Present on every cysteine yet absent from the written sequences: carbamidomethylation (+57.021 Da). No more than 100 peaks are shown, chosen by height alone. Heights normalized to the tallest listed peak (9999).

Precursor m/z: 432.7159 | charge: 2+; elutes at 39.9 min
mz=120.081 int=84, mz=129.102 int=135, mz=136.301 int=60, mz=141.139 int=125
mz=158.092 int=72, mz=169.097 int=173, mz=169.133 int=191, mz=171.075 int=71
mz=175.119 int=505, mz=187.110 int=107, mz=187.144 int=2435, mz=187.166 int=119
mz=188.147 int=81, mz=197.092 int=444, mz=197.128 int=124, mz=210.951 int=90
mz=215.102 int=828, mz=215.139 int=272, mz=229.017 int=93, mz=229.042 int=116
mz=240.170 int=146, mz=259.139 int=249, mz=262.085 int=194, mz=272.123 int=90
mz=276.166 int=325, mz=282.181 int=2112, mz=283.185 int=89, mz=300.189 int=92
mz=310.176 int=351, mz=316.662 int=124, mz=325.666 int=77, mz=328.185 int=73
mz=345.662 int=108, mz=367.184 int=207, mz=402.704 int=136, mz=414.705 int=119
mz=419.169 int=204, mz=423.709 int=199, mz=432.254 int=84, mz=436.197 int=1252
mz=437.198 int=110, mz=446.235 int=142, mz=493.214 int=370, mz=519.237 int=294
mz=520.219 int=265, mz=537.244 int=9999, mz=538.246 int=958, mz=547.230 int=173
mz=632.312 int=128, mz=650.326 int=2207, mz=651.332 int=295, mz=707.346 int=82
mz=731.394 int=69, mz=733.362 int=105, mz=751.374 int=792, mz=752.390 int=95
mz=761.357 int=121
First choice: [+42.0106]-ATITCTR, almost certain
Mods: acetylation on the N-terminus
Calculated mass: 863.4171 Da
Backbone bonds with an ion: 6 of 6
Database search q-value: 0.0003
Protein match: Calcium/calmodulin-dependent protein kinase type II subunit alpha (CAMK2A, Q9UQM7)
Position in protein: 2-8
Species: Homo sapiens
Fragment annotation: 158.092 y1-NH3; 175.119 y1; 187.110 a2; 187.144 internal TI-CO; 188.147 internal TI-CO 13C; 197.092 b2-H2O; 197.128 internal TI-H2O; 215.102 b2; 215.139 internal TI; 259.139 y2-NH3; 262.085 internal TC; 276.166 y2; 300.189 a3; 310.176 b3-H2O; 316.662 y5-H2O++; 325.666 y5++; 328.185 b3; 367.184 y6-H2O++; 419.169 y3-NH3; 423.709 parent-H2O++; 436.197 y3; 437.198 y3 13C; 519.237 y4-H2O; 520.219 y4-NH3; 537.244 y4; 538.246 y4 13C; 632.312 y5-H2O; 650.326 y5; 651.332 y5 13C; 733.362 y6-H2O; 751.374 y6

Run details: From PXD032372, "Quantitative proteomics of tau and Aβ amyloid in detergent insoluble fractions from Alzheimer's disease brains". Sample from Homo sapiens. The sample: material: frontal cortex; clinical group: Alzheimer's disease. The digesting enzyme was trypsin. MS instrument: Orbitrap Eclipse | fragmentation: HCD.